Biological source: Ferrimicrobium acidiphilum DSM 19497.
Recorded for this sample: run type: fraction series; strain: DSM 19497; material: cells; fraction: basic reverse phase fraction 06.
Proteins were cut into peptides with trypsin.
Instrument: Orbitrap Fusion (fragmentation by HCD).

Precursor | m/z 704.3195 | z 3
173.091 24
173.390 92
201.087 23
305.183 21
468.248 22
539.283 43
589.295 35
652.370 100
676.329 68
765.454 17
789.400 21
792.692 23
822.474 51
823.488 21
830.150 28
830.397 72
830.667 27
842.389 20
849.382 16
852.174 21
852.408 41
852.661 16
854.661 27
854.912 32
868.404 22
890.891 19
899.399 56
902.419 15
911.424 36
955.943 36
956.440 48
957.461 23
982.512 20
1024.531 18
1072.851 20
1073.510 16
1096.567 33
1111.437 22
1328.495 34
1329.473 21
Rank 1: EALDDM[Oxidation]HATEC[Carbamidomethyl]GILAYSAK (0.99)
Modifications: oxidation on M6 and carbamidomethylation on C11
Elemental formula: C88H139N23O33S2
Precursor mass error: +0.9 ppm
Share of listed intensity explained: 41%
Backbone bonds with an ion: 9 of 18
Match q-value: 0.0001
From protein: Delta-aminolevulinic acid dehydratase (hemB, A0A0D8FWJ4)
Residues: 178-196
Ion assignments: 173.091: a2, 201.087: b2, 305.183: y3, 468.248: y4, 539.283: y5, 652.370: y6, 765.454: y7, 822.474: y8, 890.891: y16-NH3 2+, 899.399: y16 2+, 955.943: y17 2+, 956.440: y17 2+ 13C, 982.512: y9, 1111.437: b10-H2O, 1328.495: b12-H2O